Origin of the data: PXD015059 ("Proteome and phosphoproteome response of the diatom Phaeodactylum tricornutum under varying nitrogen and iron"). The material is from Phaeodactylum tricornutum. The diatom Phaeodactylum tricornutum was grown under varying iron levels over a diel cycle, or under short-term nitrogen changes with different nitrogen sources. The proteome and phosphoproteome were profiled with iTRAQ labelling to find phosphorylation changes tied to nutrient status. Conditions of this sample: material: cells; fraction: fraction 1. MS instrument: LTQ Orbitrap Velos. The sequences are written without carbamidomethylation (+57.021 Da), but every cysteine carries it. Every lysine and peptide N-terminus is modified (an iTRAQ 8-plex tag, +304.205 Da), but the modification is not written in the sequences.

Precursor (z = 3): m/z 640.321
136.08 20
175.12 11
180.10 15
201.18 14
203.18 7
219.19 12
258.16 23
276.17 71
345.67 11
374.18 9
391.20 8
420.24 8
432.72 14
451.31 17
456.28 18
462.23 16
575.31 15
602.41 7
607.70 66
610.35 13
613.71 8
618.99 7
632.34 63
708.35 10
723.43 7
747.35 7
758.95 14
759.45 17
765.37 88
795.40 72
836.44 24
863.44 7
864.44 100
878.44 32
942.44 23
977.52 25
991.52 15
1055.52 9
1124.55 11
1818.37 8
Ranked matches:
  DGSGSGVLM(ox)YGLADTR (0.99)
Precursor neutral mass: 1917.941 Da
Order not shown by the fragments: G2-S5
Labelled peaks:
* 175.12 = y1
* 276.17 = y2
* 391.20 = y3
* 462.23 = y4
* 575.31 = y5
* 632.34 = y6
* 795.40 = y7
* 942.44 = y8
* 1055.52 = y9
* 420.24 = b1
* 708.35 = b5
* 765.37 = b6
* 864.44 = b7
* 977.52 = b8
* 1124.55 = b9
* 258.16 = y2-H2O
* 878.44 = y8-CH4SO
* 991.52 = y9-CH4SO
* 747.35 = b6-H2O
* 836.44 = a7
* 618.99 = prec-CH4SO+++
* 136.08 = immonium Y